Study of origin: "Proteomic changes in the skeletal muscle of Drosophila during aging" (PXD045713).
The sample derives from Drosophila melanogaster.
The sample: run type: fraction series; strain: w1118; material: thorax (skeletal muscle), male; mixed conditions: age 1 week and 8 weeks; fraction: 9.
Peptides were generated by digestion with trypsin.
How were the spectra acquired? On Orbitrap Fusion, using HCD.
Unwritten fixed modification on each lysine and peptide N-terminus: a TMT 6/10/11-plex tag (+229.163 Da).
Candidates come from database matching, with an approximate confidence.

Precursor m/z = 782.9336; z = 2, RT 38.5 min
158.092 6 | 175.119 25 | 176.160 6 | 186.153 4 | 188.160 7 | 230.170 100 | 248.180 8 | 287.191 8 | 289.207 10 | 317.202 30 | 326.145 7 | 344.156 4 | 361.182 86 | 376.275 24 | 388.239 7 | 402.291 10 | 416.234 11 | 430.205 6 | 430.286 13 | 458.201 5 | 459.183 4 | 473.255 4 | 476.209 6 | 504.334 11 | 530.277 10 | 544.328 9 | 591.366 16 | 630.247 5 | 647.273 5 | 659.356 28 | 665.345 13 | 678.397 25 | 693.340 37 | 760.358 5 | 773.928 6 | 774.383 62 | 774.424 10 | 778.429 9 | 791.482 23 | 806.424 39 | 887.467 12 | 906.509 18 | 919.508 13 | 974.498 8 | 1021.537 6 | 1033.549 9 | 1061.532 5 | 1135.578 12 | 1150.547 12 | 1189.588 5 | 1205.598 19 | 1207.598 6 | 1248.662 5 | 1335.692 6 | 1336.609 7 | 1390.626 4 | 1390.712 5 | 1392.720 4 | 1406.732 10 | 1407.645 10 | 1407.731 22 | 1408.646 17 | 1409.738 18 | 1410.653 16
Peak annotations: y1 +K at 376.275, y2 +Q at 504.334, y3 +S at 591.366, y4 +S at 678.397, y5 +I at 791.482, y6 +D at 906.509, y7 +D at 1021.537, y8 +N at 1135.578, y9 +I at 1248.662, b1 +S at 317.202, b2 +I at 430.286, b3 +N at 544.328, b4 +D at 659.356, b5 +D at 774.383, b6 +I at 887.467, b7 +S at 974.498, b8 +S at 1061.532, b9 +Q at 1189.588, a1 at 289.207, a2 at 402.291, prec-H2O(2+) at 773.928, prec-NH3(2+) at 774.424, intact tag at 230.170
Ranking: {"SINDDISSQK": "99%"}
Modified residues: only the fixed ones | Chemical formula: C60[13C]8H115N15[15N]2O24 | Precursor error: +1.1 ppm | Share of listed intensity explained: 47% | Bond coverage: 9 of 9 | Neutral mass: 1563.853 Da | Residues the ladder does not order: none